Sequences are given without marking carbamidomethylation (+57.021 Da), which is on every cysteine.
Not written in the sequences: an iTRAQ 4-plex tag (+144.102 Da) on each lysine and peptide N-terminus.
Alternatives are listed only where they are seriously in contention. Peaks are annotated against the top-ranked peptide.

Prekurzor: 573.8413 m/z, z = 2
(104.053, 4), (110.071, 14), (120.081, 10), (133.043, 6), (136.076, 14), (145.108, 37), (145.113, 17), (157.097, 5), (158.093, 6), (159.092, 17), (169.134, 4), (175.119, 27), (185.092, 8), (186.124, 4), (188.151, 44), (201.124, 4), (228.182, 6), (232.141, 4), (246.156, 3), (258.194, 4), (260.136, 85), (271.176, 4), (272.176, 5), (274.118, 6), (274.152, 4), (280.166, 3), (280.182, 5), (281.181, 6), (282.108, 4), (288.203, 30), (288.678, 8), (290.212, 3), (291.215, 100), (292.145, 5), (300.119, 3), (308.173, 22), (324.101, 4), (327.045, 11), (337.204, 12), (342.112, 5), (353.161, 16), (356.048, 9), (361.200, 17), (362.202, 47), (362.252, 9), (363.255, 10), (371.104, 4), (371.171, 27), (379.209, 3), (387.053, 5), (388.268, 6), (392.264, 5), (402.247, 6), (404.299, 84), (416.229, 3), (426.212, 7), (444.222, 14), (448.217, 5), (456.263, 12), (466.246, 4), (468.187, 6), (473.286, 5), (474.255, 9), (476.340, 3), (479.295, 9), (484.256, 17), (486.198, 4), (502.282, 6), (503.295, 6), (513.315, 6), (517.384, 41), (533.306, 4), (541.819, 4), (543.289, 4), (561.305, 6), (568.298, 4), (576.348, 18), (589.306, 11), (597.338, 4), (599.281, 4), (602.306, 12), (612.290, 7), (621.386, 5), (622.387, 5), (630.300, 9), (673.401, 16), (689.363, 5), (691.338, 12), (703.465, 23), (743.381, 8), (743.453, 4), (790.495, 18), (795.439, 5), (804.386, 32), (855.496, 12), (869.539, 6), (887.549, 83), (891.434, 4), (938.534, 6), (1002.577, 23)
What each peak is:
145.108: whole tag
159.092: imm(W)
232.141: a1
260.136: b1
291.215: y1
353.161: int(PSW-18)
371.171: int(PSW)
404.299: y2
416.229: a3
426.212: b3-18
444.222: b3
484.256: int(PSWI)
517.384: y3
597.338: int(PSWII)
602.306: a4
612.290: b4-18
630.300: b4
703.465: y4
743.381: b5
790.495: y5
869.539: y6-18
887.549: y6
Rank 1: DPSWIIK
Probability: 99%
Alternative assignments: none found
Modifications: only the fixed ones
Molecular formula: C49[13C]6H87N11[15N]2O13
Calculated monoisotopic mass: 1145.6688 Da
Share of listed intensity explained: 47%
Protein: Presequence protease, mitochondrial (Pitrm1, Q8K411)
Location: 1030-1036
Species: Mus musculus
Observed mass: 1145.668 Da
Order not shown by the fragments: none

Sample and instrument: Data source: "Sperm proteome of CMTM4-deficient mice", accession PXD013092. The sample is from Mus musculus. enzyme=trypsin. Tandem mass spectra were obtained on Q Exactive.